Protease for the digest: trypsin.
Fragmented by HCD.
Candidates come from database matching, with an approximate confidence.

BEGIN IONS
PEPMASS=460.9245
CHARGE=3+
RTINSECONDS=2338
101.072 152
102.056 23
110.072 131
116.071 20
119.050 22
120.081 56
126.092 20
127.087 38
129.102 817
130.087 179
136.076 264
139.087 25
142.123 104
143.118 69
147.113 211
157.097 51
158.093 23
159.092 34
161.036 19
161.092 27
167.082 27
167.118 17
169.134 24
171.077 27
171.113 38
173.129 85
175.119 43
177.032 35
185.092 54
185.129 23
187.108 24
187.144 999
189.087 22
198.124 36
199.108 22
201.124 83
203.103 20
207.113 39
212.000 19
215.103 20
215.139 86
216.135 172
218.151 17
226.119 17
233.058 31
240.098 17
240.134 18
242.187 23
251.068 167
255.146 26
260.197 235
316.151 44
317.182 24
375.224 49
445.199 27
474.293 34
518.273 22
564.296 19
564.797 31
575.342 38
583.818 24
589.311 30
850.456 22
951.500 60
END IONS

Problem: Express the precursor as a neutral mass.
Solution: The calculation (m/z − 1.00728) × 3 returns 1379.752 Da.

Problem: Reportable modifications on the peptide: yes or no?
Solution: None.

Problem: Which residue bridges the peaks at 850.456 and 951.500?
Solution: Difference 101.044, in line with threonine (T) (residue mass 101.048).

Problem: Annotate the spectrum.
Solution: 129.102 (y1-H2O+); 130.087 (y1-NH3+); 147.113 (y1+); 187.144 (a2+); 215.139 (b2+); 242.187 (y2-H2O+); 260.197 (y2+); 316.151 (internal TVD); 317.182 (internal SKT); 375.224 (y3+); 474.293 (y4+); 575.342 (y5+); 583.818 (y11++); 850.456 (y8+); 951.500 (y9+)

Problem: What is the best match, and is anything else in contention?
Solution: TISKTSSTTVDLK
Reliability: 0.99

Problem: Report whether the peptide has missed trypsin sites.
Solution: The missed-cleavage count is 1, with no cut after K4.